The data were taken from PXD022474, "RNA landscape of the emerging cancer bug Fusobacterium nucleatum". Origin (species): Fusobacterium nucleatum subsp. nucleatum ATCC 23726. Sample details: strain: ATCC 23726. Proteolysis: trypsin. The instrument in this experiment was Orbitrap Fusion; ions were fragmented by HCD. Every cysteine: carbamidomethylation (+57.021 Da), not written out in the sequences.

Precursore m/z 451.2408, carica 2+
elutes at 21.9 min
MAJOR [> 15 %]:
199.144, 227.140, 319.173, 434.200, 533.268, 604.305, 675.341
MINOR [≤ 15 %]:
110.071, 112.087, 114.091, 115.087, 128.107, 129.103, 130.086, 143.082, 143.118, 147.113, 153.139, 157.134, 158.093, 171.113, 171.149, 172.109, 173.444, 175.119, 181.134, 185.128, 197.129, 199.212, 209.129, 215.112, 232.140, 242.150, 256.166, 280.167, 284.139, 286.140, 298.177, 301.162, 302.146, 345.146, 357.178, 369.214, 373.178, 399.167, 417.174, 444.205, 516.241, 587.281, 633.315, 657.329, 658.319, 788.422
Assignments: 199.144 a2; 675.341 y7; 319.173 y3; 604.305 y6; 227.140 b2; 533.268 y5; 434.200 y4; 298.177 b3; 175.119 y1; 302.146 y3-NH3; 158.093 y1-NH3; 417.174 y4-NH3; 215.112 y2-NH3; 185.128 IA internal; 788.422 y8; 209.129 b2-H2O; 658.319 y7-NH3; 143.082 AA internal; 157.134 IA-CO internal; 232.140 y2; 115.087 AA-CO internal; 171.113 AV internal; 357.178 AAVD internal; 657.329 y7-H2O; 112.087 imm(R-NH3); 516.241 y5-NH3; 286.140 AVD internal; 369.214 b4; 242.150 AAV internal; 143.118 AV-CO internal; 301.162 y3-H2O; 280.167 b3-H2O; 587.281 y6-NH3; 256.166 IAA internal
Possible sequences:
- (+42.01)-AIAAVDSGR	85%
- another sequence or form	15%
PTMs: acetylation on the N-terminus
Theoretical neutral mass: 900.4665 Da
Precursor mass error: +0.6 ppm
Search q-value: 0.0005
Source protein: Acetyl-CoA C-acetyltransferase (atoB, D5RE94)
Location: 187-195
Neutral mass: 900.467 Da